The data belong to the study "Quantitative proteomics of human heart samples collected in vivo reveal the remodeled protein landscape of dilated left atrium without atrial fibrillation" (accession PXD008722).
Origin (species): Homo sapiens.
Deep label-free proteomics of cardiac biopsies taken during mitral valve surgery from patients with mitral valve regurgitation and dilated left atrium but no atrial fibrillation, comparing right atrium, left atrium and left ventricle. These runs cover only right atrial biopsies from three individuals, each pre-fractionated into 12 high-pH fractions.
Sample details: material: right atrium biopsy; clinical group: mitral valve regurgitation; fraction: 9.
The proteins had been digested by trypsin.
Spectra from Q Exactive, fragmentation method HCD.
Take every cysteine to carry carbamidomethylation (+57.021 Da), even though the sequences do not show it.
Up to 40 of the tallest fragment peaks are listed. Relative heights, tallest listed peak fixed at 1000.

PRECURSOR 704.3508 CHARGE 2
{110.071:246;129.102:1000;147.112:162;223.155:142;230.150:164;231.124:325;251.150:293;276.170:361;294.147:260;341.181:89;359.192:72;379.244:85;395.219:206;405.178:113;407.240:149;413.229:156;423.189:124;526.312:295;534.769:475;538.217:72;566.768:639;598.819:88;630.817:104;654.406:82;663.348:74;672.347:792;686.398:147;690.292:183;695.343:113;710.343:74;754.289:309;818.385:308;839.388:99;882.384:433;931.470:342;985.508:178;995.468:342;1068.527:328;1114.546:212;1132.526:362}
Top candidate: FKHLKSEDEM(ox)K
ID confidence: secure, 99%
PTMs: oxidation on M10
Chemical formula: C61H98N16O20S
Calculated monoisotopic mass: 1406.6864 Da
Explained intensity: 90%
Protein match: Myoglobin (MB, P02144)
Location: 47-57
Organism: Homo sapiens
Fragment annotation:
{110.071:246 <Imm-H>;129.102:1000 <y(1)-H2O>;147.112:162 <y(1)>;223.155:142 <HL-CO internal>;230.150:164 <y(2)-CH4SO>;231.124:325 <none>;251.150:293 <HL internal>;276.170:361 <b(2)>;294.147:260 <y(2)>;341.181:89 <none>;359.192:72 <y(3)-CH4SO>;379.244:85 <KHL internal>;395.219:206 <b(3)-H2O>;405.178:113 <y(3)-H2O>;407.240:149 <none>;413.229:156 <b(3)>;423.189:124 <y(3)>;526.312:295 <b(4)>;534.769:475 <y(9)-CH4SO++>;538.217:72 <y(4)>;566.768:639 <y(9)++>;598.819:88 <y(10)-CH4SO++>;630.817:104 <y(10)++>;654.406:82 <b(5)>;663.348:74 <none>;672.347:792 <parent-CH4SO++>;686.398:147 <none>;690.292:183 <y(6)-CH4SO>;695.343:113 <parent-H2O++>;710.343:74 <none>;754.289:309 <y(6)>;818.385:308 <y(7)-CH4SO>;839.388:99 <none>;882.384:433 <y(7)>;931.470:342 <y(8)-CH4SO>;985.508:178 <b(8)>;995.468:342 <y(8)>;1068.527:328 <y(9)-CH4SO>;1114.546:212 <b(9)>;1132.526:362 <y(9)>}